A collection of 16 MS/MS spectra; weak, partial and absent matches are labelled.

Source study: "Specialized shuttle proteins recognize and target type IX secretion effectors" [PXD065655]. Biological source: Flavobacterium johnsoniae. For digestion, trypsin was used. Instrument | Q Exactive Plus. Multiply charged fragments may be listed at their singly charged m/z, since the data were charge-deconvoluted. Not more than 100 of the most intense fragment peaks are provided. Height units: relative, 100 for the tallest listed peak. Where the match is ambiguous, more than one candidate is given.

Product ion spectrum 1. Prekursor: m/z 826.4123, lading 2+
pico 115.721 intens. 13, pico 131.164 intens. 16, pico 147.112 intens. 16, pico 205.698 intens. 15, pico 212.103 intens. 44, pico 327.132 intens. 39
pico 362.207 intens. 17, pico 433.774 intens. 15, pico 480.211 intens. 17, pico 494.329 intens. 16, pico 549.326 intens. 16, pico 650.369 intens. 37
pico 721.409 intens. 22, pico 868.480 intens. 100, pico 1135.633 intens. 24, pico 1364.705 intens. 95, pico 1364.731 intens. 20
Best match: ATDPNDGIFATISTTK (0.90)
Chemical formula: C71H114N18O27
Precursor mass error: -0.0 ppm
Matched peaks: {"147.112": "y1", "549.326": "y5", "650.369": "y6", "721.409": "y7", "868.480": "y8", "1364.705": "y13", "212.103": "int PN", "327.132": "int DPN"}

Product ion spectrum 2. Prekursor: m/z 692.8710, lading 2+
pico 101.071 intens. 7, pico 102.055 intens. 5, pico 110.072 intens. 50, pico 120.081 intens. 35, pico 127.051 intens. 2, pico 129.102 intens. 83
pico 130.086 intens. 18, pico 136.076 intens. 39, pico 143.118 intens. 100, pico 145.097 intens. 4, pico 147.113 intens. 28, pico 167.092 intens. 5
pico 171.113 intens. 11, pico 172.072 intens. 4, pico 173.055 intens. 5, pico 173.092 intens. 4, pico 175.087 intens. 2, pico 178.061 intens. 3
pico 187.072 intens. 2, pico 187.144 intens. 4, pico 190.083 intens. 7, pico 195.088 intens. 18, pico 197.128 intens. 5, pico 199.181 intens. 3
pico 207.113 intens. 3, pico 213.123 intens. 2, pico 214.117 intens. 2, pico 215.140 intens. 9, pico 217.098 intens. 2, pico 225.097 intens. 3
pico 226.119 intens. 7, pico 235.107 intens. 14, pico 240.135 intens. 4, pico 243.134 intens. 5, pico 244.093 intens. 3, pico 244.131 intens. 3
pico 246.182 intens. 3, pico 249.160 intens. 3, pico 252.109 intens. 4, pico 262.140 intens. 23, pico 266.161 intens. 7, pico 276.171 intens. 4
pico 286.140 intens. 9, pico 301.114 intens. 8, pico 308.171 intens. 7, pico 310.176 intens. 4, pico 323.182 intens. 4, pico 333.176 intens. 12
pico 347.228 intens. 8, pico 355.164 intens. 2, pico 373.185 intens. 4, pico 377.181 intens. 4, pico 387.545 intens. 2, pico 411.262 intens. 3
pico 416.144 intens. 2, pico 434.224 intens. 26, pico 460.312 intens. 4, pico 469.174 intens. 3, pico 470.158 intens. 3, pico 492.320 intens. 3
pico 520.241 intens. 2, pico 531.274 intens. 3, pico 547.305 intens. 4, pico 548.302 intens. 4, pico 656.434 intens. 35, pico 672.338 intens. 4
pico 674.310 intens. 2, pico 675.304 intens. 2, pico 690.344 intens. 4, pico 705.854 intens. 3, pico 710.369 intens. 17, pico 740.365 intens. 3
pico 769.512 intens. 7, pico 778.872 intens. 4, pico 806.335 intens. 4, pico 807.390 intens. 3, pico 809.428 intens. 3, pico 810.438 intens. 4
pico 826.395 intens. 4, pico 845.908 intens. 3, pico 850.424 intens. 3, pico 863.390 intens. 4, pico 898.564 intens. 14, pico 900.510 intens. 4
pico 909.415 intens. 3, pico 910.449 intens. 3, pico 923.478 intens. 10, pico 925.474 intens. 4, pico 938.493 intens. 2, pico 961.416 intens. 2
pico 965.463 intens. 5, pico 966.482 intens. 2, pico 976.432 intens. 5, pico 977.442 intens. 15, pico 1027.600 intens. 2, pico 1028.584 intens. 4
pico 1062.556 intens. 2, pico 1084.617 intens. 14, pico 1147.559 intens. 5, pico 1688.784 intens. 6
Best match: N(+0.98)GQGEEIPVLTVK (0.85); else other (0.15)
Chemical formula: C60H101N15O22
Precursor mass error: +2.1 ppm
Matched peaks: {"147.113": "y1", "246.182": "y2", "347.228": "y3", "460.312": "y4", "656.434": "y6", "769.512": "y7", "898.564": "y8", "1027.600": "y9", "1084.617": "y10", "173.055": "b2", "301.114": "b3", "129.102": "y1-H2O", "130.086": "y1-NH3", "101.071": "imm(Q)", "102.055": "imm(E)"}

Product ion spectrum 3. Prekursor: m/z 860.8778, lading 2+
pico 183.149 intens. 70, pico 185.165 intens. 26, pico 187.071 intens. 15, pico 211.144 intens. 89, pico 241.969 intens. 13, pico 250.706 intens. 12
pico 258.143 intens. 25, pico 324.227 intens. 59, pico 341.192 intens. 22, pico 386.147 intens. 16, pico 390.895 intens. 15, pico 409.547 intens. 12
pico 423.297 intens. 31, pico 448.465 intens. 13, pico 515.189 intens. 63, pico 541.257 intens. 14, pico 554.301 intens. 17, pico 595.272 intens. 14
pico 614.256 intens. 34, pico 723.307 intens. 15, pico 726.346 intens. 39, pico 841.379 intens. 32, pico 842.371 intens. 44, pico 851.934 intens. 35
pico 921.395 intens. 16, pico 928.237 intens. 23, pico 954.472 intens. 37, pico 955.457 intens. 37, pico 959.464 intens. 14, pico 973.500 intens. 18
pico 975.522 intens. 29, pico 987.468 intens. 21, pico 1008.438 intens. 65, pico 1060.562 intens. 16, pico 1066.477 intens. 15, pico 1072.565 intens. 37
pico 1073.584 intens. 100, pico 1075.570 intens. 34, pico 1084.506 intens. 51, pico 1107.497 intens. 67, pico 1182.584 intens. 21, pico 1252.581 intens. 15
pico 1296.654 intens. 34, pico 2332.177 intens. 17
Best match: (+27.99)-GNWEVVSYYGFDEK (0.40); else other (0.60)
Matched peaks: {"595.272": "y5", "921.395": "y7", "1008.438": "y8", "1107.497": "y9", "386.147": "b3", "515.189": "b4", "614.256": "b5", "258.143": "y2-H2O"}

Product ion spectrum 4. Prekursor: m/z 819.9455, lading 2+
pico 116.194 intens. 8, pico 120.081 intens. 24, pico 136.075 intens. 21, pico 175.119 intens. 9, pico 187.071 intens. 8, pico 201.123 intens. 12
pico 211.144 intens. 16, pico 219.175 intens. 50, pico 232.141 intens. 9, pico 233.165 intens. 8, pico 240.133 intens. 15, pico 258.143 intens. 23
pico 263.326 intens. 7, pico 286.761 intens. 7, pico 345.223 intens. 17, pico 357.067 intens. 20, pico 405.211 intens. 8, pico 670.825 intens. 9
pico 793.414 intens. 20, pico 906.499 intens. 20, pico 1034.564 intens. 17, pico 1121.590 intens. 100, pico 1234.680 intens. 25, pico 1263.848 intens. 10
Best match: GSIFLSQLE(+57.02)YVIGR (0.70); else other (0.30)
Matched peaks: {"175.119": "y1", "232.141": "y2", "345.223": "y3", "793.414": "y6", "906.499": "y7", "1034.564": "y8", "1121.590": "y9", "1234.680": "y10", "258.143": "b3", "405.211": "b4", "240.133": "b3-H2O", "201.123": "int SI", "120.081": "imm(F)", "136.075": "imm(Y)"}

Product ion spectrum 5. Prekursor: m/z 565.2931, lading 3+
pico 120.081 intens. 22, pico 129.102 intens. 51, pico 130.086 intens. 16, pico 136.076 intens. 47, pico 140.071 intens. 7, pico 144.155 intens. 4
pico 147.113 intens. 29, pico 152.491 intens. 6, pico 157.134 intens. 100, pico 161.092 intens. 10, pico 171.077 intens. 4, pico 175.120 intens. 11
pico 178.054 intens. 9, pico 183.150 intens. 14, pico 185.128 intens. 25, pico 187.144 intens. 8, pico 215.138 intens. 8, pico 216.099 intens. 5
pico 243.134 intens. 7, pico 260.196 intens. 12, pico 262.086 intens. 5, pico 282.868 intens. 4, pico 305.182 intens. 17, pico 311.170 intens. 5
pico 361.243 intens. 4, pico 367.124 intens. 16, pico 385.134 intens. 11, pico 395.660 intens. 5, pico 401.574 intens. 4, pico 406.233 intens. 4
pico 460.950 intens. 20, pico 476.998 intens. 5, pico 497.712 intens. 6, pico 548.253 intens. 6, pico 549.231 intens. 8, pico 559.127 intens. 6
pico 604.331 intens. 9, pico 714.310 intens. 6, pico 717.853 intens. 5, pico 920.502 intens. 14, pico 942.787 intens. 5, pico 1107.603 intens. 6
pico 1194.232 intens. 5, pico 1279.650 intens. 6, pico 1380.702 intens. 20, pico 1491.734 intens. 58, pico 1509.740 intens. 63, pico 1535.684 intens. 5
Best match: AIETD(+57.02)FDKINETLK (0.60); else AIETDFD(+57.02)KINETLK (0.05); else other (0.35)
Positional isomers that this scan does not fully resolve.
Matched peaks (first sequence): {"147.113": "y1", "260.196": "y2", "361.243": "y3", "604.331": "y5", "1107.603": "y9", "1279.650": "y10", "1380.702": "y11", "1509.740": "y12", "185.128": "b2", "129.102": "y1-H2O", "130.086": "y1-NH3", "1491.734": "y12-H2O", "157.134": "a2", "187.144": "int TL-CO", "215.138": "int TL", "243.134": "int IE", "120.081": "imm(F)"}

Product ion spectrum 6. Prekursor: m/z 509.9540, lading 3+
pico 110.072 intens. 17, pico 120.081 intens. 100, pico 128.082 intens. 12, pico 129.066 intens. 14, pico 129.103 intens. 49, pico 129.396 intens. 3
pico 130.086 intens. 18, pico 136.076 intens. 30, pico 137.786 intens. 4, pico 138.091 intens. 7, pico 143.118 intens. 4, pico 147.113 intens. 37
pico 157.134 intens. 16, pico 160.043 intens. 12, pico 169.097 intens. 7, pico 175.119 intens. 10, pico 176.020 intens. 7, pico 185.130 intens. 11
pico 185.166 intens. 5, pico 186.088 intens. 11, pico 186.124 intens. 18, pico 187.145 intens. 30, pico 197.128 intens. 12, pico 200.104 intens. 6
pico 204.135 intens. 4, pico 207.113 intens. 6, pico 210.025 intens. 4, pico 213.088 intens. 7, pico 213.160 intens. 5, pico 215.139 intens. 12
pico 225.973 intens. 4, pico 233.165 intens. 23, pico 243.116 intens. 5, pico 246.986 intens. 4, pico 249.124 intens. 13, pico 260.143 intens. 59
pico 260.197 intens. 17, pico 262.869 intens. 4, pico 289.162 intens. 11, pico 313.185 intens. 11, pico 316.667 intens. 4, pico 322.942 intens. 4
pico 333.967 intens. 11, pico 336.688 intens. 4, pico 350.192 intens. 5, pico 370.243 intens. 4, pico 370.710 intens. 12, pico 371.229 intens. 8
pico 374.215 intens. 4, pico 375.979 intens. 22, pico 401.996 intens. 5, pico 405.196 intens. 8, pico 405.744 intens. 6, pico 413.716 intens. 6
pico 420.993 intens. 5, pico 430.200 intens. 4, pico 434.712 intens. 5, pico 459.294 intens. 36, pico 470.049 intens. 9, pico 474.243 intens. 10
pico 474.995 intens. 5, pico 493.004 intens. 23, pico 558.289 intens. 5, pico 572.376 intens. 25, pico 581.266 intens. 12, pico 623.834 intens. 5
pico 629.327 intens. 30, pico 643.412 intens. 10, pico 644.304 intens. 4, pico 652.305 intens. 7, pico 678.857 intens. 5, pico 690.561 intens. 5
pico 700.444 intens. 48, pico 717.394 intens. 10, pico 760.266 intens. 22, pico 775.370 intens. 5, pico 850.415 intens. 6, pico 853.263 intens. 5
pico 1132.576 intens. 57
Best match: ALKSGD(+57.02)AQGALAQLK (0.35); else (+57.02)-ALKSGDAQGALAQLK (0.20); else ALK(+57.02)SGDAQGALAQLK (0.15); else other (0.30)
Positional isomers that this scan does not fully resolve.
Matched peaks (first sequence): {"147.113": "y1", "260.197": "y2", "459.294": "y4", "572.376": "y5", "643.412": "y6", "700.444": "y7", "185.130": "b2", "629.327": "b6", "129.103": "y1-H2O", "130.086": "y1-NH3", "370.243": "y3-H2O", "371.229": "y3-NH3", "434.712": "b9-NH3^2", "157.134": "a2", "313.185": "int LAQ"}

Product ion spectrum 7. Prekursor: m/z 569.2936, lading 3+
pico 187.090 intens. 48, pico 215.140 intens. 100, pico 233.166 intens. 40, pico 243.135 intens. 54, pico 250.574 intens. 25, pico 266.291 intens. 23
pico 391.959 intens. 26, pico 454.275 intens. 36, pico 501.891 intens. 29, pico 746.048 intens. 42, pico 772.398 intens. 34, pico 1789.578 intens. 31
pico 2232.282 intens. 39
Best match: none found

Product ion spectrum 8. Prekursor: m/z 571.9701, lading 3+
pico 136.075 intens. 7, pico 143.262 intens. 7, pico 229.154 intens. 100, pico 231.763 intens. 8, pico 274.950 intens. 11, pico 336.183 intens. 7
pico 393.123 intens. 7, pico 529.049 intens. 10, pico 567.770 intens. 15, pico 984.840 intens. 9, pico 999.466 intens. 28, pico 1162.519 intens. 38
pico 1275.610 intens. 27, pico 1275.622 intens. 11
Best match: HLDDRNTFYLPIPL (0.90)
Chemical formula: C80H120N20O22
Precursor mass error: -0.1 ppm
Matched peaks: {"229.154": "y2", "999.466": "b8", "1162.519": "b9", "1275.610": "b10", "136.075": "imm(Y)"}

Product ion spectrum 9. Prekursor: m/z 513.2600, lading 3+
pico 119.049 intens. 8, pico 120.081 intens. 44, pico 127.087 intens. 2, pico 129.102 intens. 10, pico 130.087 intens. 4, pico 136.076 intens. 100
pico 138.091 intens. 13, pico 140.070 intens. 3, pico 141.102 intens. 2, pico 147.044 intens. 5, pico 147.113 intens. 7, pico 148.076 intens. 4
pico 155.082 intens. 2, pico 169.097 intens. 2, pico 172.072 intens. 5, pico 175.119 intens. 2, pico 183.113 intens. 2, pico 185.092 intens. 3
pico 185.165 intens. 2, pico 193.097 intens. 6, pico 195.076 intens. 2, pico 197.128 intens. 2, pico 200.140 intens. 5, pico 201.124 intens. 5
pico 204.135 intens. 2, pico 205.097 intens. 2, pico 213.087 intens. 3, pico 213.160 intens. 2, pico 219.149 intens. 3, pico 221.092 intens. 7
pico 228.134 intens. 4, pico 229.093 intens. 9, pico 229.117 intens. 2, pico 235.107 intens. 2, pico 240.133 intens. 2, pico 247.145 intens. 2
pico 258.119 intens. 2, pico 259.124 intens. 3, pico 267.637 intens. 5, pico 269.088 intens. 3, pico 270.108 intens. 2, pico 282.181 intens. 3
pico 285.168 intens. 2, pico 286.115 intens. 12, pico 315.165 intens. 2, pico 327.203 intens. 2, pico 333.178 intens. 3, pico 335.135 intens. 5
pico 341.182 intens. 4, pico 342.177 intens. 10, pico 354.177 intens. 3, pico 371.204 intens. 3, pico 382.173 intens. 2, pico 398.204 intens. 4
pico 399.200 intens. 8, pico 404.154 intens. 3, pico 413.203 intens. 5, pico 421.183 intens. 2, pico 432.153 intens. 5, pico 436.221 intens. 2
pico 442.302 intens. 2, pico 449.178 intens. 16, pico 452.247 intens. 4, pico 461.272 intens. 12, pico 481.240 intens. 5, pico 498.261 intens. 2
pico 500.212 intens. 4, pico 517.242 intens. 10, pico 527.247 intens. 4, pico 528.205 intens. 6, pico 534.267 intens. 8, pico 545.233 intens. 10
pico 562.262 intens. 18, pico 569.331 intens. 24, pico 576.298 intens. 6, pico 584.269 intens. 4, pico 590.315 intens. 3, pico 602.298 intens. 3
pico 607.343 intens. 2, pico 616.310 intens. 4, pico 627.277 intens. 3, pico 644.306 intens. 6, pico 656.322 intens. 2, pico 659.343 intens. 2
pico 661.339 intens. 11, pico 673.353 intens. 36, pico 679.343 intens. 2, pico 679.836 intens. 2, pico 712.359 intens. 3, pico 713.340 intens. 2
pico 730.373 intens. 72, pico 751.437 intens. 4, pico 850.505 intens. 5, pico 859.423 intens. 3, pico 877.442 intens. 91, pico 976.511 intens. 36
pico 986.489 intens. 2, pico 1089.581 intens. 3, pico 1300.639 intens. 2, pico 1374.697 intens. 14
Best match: YGNNIVFGPDKE(+57.02)K (0.75); else other (0.25)
Matched peaks: {"147.113": "y1", "333.178": "y2", "461.272": "y3", "576.298": "y4", "673.353": "y5", "730.373": "y6", "877.442": "y7", "976.511": "y8", "659.343": "y11^2", "1374.697": "y12", "221.092": "b2", "335.135": "b3", "449.178": "b4", "562.262": "b5", "129.102": "y1-H2O", "130.087": "y1-NH3", "315.165": "y2-H2O", "656.322": "y5-NH3", "712.359": "y6-H2O", "713.340": "y6-NH3", "859.423": "y7-H2O", "679.343": "y12-NH3^2", "432.153": "b4-NH3", "545.233": "b5-NH3", "644.306": "b6-NH3", "193.097": "a2", "421.183": "a4", "534.267": "a5", "127.087": "int GP-CO", "155.082": "int GP", "172.072": "int GN", "185.092": "int PD-CO", "185.165": "int IV-CO", "200.140": "int NI-CO", "205.097": "int FG", "213.087": "int PD", "213.160": "int IV", "219.149": "int VF-CO", "228.134": "int NI", "229.093": "int NN", "247.145": "int VF", "270.108": "int GPD", "286.115": "int GNN", "327.203": "int NIV", "341.182": "int PDK", "342.177": "int NNI", "398.204": "int GPDK", "399.200": "int GNNI", "527.247": "int PDKE(+57.02)", "120.081": "imm(F)", "136.076": "imm(Y)"}

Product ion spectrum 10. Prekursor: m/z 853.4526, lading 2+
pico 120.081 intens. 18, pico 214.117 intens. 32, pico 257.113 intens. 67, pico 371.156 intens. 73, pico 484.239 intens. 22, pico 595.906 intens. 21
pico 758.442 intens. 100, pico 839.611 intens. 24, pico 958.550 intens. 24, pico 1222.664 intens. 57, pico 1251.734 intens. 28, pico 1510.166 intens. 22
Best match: (+27.99)-EVNITYSLPSSLVQK (0.40); else other (0.60)
Matched peaks: {"758.442": "y7", "958.550": "y9", "1222.664": "y11", "257.113": "b2", "371.156": "b3", "484.239": "b4", "214.117": "int VN"}

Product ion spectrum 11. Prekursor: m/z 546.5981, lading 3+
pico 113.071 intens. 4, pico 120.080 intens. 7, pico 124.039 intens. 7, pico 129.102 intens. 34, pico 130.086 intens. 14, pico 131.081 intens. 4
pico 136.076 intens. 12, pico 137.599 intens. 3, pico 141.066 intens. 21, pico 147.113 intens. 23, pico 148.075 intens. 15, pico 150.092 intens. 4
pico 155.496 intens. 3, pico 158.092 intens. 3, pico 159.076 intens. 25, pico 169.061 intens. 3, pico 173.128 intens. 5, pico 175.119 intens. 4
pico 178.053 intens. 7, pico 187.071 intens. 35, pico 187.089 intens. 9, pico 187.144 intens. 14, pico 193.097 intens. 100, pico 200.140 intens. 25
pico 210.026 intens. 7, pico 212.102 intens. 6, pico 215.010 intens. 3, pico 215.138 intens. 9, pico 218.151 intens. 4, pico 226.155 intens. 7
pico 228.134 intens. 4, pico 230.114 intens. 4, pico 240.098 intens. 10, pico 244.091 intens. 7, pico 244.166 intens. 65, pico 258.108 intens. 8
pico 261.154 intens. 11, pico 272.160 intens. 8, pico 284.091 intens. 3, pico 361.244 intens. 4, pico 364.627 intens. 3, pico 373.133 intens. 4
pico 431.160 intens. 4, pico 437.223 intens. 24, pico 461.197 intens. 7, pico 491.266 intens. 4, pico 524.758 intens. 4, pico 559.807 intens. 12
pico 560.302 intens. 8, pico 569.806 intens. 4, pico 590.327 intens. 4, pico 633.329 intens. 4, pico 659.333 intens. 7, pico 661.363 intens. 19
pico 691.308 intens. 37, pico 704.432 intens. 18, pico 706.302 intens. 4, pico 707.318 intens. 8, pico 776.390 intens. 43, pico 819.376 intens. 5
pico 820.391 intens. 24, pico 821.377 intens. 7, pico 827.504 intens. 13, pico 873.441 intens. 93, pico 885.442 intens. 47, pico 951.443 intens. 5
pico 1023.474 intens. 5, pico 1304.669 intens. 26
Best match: (+27.99)-GTADAGEHIVDGKDPK (0.30); else GT(+27.99)ADAGEHIVDGKDPK (0.05); else other (0.65)
Positional isomers that this scan does not fully resolve.
Matched peaks (first sequence): {"147.113": "y1", "244.166": "y2", "659.333": "y6", "633.329": "y12^2", "187.071": "b2", "258.108": "b3", "373.133": "b4", "129.102": "y1-H2O", "130.086": "y1-NH3", "226.155": "y2-H2O", "169.061": "b2-H2O", "240.098": "b3-H2O", "159.076": "a2", "230.114": "a3", "244.091": "int DAG"}

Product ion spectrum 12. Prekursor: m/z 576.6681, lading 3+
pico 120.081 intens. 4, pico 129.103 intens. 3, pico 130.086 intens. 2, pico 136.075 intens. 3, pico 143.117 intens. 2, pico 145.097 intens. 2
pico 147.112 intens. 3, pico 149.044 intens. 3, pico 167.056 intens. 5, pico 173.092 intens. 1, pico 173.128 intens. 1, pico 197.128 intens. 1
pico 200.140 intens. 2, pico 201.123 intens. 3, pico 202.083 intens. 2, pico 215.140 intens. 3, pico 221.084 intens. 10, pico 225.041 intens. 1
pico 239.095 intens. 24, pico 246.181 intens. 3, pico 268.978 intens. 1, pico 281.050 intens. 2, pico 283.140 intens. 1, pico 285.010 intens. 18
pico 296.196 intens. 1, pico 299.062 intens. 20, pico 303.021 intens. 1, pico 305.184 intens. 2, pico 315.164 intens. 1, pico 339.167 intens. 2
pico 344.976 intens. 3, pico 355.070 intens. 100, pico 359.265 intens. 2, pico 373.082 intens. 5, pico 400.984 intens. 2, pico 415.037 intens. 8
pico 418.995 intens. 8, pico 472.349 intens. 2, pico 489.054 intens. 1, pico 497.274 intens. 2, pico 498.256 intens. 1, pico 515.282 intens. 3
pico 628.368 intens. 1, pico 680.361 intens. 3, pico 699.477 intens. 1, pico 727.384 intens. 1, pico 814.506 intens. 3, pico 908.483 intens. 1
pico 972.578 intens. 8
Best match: LSISNLQSADQVLLVK (0.90)
Chemical formula: C76H134N20O25
Precursor mass error: -0.2 ppm
Matched peaks: {"147.112": "y1", "246.181": "y2", "359.265": "y3", "472.349": "y4", "699.477": "y6", "814.506": "y7", "972.578": "y9", "201.123": "b2", "515.282": "b5", "628.368": "b6", "129.103": "y1-H2O", "130.086": "y1-NH3", "296.196": "b3-H2O", "497.274": "b5-H2O", "498.256": "b5-NH3", "173.128": "a2"}

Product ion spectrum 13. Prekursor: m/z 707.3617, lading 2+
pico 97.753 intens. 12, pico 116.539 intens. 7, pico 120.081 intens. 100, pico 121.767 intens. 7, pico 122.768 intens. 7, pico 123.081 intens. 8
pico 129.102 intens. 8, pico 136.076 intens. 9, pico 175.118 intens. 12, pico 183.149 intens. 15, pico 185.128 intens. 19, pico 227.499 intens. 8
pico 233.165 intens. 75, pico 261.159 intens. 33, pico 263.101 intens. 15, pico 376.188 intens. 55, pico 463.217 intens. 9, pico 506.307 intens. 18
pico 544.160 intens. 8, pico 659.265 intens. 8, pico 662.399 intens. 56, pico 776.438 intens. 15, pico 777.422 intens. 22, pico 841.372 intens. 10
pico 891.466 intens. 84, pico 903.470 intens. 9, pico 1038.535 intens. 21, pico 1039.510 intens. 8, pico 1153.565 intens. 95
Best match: LFDFNN(+0.98)GVAFIR (0.95)
Chemical formula: C67H96N16O18
Precursor mass error: -0.0 ppm
Matched peaks: {"175.118": "y1", "506.307": "y4", "662.399": "y6", "777.422": "y7", "891.466": "y8", "1038.535": "y9", "1153.565": "y10", "261.159": "b2", "376.188": "b3", "233.165": "a2", "263.101": "int FD", "120.081": "imm(F)"}

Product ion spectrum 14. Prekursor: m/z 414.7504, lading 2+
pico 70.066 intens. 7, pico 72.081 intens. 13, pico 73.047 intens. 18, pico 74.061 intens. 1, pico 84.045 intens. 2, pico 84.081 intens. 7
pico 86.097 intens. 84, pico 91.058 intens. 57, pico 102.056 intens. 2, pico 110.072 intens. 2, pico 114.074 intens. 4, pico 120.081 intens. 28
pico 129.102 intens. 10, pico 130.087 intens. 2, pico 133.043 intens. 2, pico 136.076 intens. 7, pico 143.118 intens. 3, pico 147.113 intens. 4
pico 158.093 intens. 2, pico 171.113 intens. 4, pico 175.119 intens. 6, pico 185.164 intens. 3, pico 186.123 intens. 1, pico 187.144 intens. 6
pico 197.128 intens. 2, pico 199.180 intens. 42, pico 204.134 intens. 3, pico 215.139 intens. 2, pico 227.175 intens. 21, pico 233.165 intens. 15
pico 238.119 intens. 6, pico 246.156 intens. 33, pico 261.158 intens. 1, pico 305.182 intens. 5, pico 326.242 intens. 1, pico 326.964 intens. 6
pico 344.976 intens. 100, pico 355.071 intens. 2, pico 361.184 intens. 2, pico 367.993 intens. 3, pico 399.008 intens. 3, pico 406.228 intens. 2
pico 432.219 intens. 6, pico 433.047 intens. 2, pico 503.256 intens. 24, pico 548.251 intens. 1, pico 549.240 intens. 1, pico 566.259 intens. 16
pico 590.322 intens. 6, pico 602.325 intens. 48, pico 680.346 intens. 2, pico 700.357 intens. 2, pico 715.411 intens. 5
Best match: LLVAADAR (0.99)
Chemical formula: C36H65N11O11
Precursor mass error: -0.3 ppm
Matched peaks: {"175.119": "y1", "246.156": "y2", "361.184": "y3", "432.219": "y4", "503.256": "y5", "602.325": "y6", "715.411": "y7", "227.175": "b2", "326.242": "b3", "158.093": "y1-NH3", "199.180": "a2", "143.118": "int VA-CO", "171.113": "int VA", "72.081": "imm(V)", "86.097": "imm(L/I)"}

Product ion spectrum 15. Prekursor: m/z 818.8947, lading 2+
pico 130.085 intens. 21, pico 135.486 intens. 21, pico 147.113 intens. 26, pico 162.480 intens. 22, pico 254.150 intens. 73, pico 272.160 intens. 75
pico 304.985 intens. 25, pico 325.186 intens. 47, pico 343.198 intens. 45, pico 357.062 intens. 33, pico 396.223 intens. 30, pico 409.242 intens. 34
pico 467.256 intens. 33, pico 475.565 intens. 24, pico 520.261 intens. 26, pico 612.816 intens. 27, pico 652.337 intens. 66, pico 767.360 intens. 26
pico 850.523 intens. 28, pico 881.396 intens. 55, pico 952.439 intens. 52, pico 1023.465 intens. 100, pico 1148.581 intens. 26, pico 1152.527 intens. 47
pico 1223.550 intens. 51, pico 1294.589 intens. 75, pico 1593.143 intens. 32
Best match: ASLAAAEAANN(+0.98)QDYVK (0.85); else ASLAAAEAANNQ(+0.98)DYVK (0.10)
Positional isomers that this scan does not fully resolve.
Chemical formula: C69H109N19O27
Precursor mass error: +0.5 ppm
Matched peaks (first sequence): {"147.113": "y1", "409.242": "y3", "652.337": "y5", "767.360": "y6", "881.396": "y7", "952.439": "y8", "1023.465": "y9", "1152.527": "y10", "1223.550": "y11", "1294.589": "y12", "272.160": "b3", "343.198": "b4", "130.085": "y1-NH3", "254.150": "b3-H2O", "325.186": "b4-H2O", "396.223": "b5-H2O", "467.256": "b6-H2O"}

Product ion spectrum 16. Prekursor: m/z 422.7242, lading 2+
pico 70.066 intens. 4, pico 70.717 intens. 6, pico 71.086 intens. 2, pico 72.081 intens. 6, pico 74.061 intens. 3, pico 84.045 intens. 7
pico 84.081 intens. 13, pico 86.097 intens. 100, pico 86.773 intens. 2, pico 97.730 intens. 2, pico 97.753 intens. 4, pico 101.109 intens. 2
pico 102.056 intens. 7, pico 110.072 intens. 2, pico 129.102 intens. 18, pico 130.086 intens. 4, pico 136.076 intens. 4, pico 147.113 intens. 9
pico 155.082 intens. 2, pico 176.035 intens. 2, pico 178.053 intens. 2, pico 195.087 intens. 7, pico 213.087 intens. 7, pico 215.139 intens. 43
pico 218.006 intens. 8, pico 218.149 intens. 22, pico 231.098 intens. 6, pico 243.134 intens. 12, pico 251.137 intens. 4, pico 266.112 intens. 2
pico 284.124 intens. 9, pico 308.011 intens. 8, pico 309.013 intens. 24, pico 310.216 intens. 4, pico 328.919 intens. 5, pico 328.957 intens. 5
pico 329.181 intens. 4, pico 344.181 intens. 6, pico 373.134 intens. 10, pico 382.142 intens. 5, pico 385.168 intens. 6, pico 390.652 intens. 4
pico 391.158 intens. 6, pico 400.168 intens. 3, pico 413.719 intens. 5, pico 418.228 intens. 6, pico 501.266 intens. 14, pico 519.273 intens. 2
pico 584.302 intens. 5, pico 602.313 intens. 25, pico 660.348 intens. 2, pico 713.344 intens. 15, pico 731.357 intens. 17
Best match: IT(+27.99)TPEQK (0.90)
Chemical formula: C36H61N9O14
Precursor mass error: +0.1 ppm
Matched peaks: {"147.113": "y1", "501.266": "y4", "251.137": "y4^2", "602.313": "y5", "731.357": "y6", "243.134": "b2", "344.181": "b3", "129.102": "y1-H2O", "130.086": "y1-NH3", "584.302": "y5-H2O", "713.344": "y6-H2O", "215.139": "a2", "413.719": "prec-H2O^2", "213.087": "int T(+27.99)T-H2O", "231.098": "int T(+27.99)T", "70.066": "imm(P)", "74.061": "imm(T)", "84.045": "imm(E-H2O)", "84.081": "imm(K-NH3)", "86.097": "imm(L/I)", "101.109": "imm(K)", "102.056": "imm(E)"}